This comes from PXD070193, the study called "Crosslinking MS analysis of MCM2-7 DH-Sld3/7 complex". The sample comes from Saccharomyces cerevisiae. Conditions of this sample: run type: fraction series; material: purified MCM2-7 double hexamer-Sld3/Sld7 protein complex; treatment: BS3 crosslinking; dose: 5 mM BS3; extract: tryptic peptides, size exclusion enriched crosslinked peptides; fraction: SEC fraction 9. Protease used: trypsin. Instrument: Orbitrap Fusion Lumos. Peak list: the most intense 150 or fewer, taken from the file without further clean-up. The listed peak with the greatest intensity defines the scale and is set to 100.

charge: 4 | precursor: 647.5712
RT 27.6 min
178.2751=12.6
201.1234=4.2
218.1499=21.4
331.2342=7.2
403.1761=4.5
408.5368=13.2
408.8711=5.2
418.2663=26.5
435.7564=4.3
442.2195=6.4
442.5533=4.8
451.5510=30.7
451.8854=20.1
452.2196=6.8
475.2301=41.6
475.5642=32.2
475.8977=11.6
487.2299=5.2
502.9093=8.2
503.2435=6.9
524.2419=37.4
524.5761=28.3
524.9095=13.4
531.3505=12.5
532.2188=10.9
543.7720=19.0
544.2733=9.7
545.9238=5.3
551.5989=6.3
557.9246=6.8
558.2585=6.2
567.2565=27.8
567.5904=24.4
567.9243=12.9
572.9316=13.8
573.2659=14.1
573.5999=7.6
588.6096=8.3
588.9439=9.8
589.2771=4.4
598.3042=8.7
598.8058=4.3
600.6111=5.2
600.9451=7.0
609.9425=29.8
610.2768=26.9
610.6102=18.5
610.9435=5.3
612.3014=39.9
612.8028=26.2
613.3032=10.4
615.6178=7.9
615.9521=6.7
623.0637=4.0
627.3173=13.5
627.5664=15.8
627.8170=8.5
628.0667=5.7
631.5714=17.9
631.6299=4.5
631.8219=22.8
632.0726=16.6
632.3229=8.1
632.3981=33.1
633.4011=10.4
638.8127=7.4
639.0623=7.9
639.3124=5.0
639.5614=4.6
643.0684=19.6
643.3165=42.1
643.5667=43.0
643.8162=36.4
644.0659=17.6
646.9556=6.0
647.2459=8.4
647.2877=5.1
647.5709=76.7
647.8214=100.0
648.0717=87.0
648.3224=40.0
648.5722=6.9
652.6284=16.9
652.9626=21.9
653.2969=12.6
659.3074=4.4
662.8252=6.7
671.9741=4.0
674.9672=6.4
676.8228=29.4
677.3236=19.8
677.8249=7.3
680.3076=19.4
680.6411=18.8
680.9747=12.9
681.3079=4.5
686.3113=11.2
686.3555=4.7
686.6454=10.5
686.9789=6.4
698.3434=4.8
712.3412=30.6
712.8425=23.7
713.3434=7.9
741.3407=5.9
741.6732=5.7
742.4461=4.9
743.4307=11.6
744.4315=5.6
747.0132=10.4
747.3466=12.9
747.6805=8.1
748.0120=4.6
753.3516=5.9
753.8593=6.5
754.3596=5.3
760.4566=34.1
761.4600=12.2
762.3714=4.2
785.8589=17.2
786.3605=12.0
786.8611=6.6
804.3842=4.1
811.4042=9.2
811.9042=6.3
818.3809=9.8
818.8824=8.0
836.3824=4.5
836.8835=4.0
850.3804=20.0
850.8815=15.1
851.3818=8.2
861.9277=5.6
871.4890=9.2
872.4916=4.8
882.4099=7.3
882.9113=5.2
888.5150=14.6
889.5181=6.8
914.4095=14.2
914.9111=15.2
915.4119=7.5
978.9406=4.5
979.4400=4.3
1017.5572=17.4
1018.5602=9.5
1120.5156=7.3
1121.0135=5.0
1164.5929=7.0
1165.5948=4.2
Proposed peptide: MRDEDRVAIHEAM[Oxidation]EQQTISIAK [0.90]
Modifications: oxidation on M13; Calculated mass: 2586.2530 Da; Mass error: +1.0 ppm; Matched intensity: 77%; Protein match: Minichromosome maintenance protein 5 (MCM5, P29496); Protein positions: 485-506; Species: Saccharomyces cerevisiae
Labelled peaks: 201.1234 (y2-17); 218.1499 (y2); 331.2342 (y3); 403.1761 (b3); 408.5368 (b10(3+)); 408.8711 (b10(3+) isotope); 418.2663 (y4); 435.7564 (y8-18(2+)); 451.5510 (b11(3+)); 451.8854 (b11(3+) isotope); 452.2196 (b11(3+) 2nd isotope); 475.2301 (b12(3+)); 475.5642 (b12(3+) isotope); 475.8977 (b12(3+) 2nd isotope); 487.2299 (b8(2+)); 524.2419 (b13(3+)); 524.5761 (b13(3+) isotope); 524.9095 (b13(3+) 2nd isotope); 531.3505 (y5); 532.2188 (b4); 543.7720 (b9(2+)); 544.2733 (b9(2+) isotope); 567.2565 (b14(3+)); 567.5904 (b14(3+) isotope); 567.9243 (b14(3+) 2nd isotope); 609.9425 (b15(3+)); 610.2768 (b15(3+) isotope); 610.6102 (b15(3+) 2nd isotope); 610.9435 (b15(3+) 3rd isotope); 612.3014 (b10(2+)); 612.8028 (b10(2+) isotope); 613.3032 (b10(2+) 2nd isotope); 631.5714 (precursor-64(4+)); 631.8219 (precursor-64(4+) isotope); 632.0726 (precursor-64(4+) 2nd isotope); 632.3229 (precursor-64(4+) 3rd isotope); 632.3981 (y6); 633.4011 (y6 isotope); 643.0684 (precursor-18(4+)); 643.3165 (precursor-17(4+)); 643.5667 (precursor-17(4+) isotope); 643.8162 (precursor-17(4+) 2nd isotope); 644.0659 (precursor-17(4+) 3rd isotope); 647.5709 (precursor(4+)); 647.8214 (precursor(4+) isotope); 648.0717 (precursor(4+) 2nd isotope); 648.3224 (precursor(4+) 3rd isotope); 652.6284 (b16(3+)); 652.9626 (b16(3+) isotope); 653.2969 (b16(3+) 2nd isotope); 676.8228 (b11(2+)); 677.3236 (b11(2+) isotope); 677.8249 (b11(2+) 2nd isotope); 686.3113 (b17(3+)); 686.6454 (b17(3+) isotope); 686.9789 (b17(3+) 2nd isotope); 712.3412 (b12(2+)); 712.8425 (b12(2+) isotope); 713.3434 (b12(2+) 2nd isotope); 742.4461 (y7-18); 743.4307 (y7-17); 744.4315 (y7-17 isotope); 760.4566 (y7); 761.4600 (y7 isotope); 785.8589 (b13(2+)); 786.3605 (b13(2+) isotope); 786.8611 (b13(2+) 2nd isotope); 850.3804 (b14(2+)); 850.8815 (b14(2+) isotope); 851.3818 (b14(2+) 2nd isotope); 871.4890 (y8-17); 872.4916 (y8-17 isotope); 888.5150 (y8); 889.5181 (y8 isotope); 914.4095 (b15(2+)); 914.9111 (b15(2+) isotope); 915.4119 (b15(2+) 2nd isotope); 1017.5572 (y9); 1018.5602 (y9 isotope); 1120.5156 (b19-17(2+)); 1121.0135 (b19-17(2+) isotope); 1164.5929 (y10); 1165.5948 (y10 isotope)